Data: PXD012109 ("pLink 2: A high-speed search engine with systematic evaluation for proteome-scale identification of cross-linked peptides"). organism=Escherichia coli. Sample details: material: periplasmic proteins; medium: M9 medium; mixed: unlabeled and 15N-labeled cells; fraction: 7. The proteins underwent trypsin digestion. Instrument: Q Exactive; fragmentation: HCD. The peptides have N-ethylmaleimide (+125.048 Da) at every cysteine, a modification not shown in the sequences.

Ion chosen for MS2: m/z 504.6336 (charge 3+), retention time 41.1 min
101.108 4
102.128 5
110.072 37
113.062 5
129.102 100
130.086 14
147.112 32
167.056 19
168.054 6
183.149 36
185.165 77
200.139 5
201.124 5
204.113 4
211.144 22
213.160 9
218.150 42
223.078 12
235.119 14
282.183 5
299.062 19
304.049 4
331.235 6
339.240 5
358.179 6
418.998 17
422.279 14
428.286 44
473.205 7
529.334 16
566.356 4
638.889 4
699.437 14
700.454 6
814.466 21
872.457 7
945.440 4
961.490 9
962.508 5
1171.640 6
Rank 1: VIKPIM(+15.99)DGLTPIAK
Confidence: 99%
Modified residues: oxidation on M6
Chemical formula: C69H122N16O19S
Precursor mass error: -0.2 ppm
Share of listed intensity explained: 66%
Bonds covered: 9 of 13
Protein: PTS system galactitol-specific EIIC component (gatC, P69832)
Location: 263-276
Protein's organism: Escherichia coli
Residues whose order the peaks leave open: V1-I2, P4-M6, G8-L9
What each peak is: 101.108: immonium K; 129.102: y1-18; 130.086: y1-17; 147.112: y1; 185.165: a2; 200.139: y2-18; 201.124: y2-17; 211.144: b4-17^2+; 213.160: b2; 218.150: y2; 282.183: internal PIA; 331.235: y3; 339.240: internal IKP; 358.179: internal PIM(+15.99); 428.286: y4; 473.205: internal PIM(+15.99)D; 529.334: y5; 699.437: y7; 814.466: y8; 1171.640: y11